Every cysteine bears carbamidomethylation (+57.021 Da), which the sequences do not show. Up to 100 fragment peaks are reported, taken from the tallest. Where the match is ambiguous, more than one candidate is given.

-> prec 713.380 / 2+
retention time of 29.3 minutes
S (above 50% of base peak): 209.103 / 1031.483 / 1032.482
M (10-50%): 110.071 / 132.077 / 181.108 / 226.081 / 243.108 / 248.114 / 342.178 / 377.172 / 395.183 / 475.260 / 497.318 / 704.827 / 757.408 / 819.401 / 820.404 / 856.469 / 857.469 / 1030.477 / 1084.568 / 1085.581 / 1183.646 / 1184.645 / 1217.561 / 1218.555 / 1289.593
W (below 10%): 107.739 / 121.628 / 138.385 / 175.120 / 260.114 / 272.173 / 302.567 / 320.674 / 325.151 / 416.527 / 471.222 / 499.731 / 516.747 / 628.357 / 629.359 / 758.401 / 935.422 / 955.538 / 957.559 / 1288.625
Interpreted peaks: [(175.120, "y1 +R"), (272.173, "y2 +P"), (497.318, "y4 +PK"), (628.357, "y5 +M"), (757.408, "y6 +E"), (856.469, "y7 +V"), (955.538, "y8 +V"), (1084.568, "y9 +E"), (1183.646, "y10 +V"), (243.108, "b2 +NQ"), (342.178, "b3 +V"), (471.222, "b4 +E"), (226.081, "b2-NH3"), (325.151, "b3-NH3")]
Call: NQVEVVEMPKPR
Assignment confidence: 99%
Calculated monoisotopic mass: 1424.7446 Da
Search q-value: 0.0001
Protein match: Alcohol dehydrogenase-like N-terminal domain-containing protein (ASPBRDRAFT_45633, A0A1L9UCB3)
Location: 50-61
Taxon: Aspergillus brasiliensis
Observed mass: 1424.745 Da
Stretches of unproven order: N1-Q2, P9-K10

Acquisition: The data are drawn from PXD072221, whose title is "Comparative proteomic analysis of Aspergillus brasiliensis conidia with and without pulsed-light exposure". Sample origin: Aspergillus brasiliensis CBS 101740. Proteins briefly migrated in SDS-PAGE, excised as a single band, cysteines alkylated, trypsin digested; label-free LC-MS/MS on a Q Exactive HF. Recorded for this sample: strain: CBS 101740; material: conidia; treatment: pulsed light; dose: 1.24 J/cm2. Digestion protease: trypsin. Acquired on Q Exactive HF.